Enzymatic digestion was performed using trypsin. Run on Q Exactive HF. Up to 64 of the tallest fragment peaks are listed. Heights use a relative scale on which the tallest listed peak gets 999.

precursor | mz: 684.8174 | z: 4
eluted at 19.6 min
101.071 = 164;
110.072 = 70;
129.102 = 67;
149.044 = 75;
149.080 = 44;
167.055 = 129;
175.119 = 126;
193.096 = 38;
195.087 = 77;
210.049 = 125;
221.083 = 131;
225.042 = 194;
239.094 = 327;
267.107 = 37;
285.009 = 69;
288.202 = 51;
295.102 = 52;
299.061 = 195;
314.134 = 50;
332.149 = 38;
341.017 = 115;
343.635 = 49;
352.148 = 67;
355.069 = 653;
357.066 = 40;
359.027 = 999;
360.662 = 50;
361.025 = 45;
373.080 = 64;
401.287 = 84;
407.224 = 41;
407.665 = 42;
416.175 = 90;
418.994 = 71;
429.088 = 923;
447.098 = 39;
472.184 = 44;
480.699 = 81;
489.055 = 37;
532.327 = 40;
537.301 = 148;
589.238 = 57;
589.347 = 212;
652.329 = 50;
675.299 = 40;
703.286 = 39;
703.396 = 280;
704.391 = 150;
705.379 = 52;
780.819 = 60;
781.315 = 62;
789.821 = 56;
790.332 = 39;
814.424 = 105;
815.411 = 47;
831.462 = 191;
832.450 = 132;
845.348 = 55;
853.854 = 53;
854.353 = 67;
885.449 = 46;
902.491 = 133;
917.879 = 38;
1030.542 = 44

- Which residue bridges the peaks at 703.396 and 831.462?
  Delta = 128.066; match: glutamine (Q) (residue mass 128.059).

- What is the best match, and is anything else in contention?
  1. GHHEQNQESDKNSSQQAQNGMLLR [0.99]

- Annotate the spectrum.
  101.071: imm(Q); 110.072: imm(H); 175.119: y1; 195.087: b2; 288.202: y2; 314.134: b3-18; 332.149: b3; 343.635: b6-17^2; 352.148: b6^2; 401.287: y3; 407.665: b7-17^2; 416.175: b7^2; 472.184: b8-17^2; 480.699: b8^2; 532.327: y4; 589.238: b5; 589.347: y5; 703.286: b6; 703.396: y6; 780.819: b14-18^2; 781.315: b14-17^2; 789.821: b14^2; 814.424: y7-17; 831.462: y7; 845.348: b15-17^2; 853.854: b15^2; 854.353: b15^2 iso1; 885.449: y8-17; 902.491: y8; 917.879: b16^2; 1030.542: y9

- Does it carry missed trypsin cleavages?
  Number missed: 1, directly after K11.

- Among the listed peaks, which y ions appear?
  y1, y2, y3, y4, y5, y6, y7, y8 and y9.

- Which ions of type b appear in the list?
  b2, b3, b5, b6, b7, b8, b14, b15 and b16.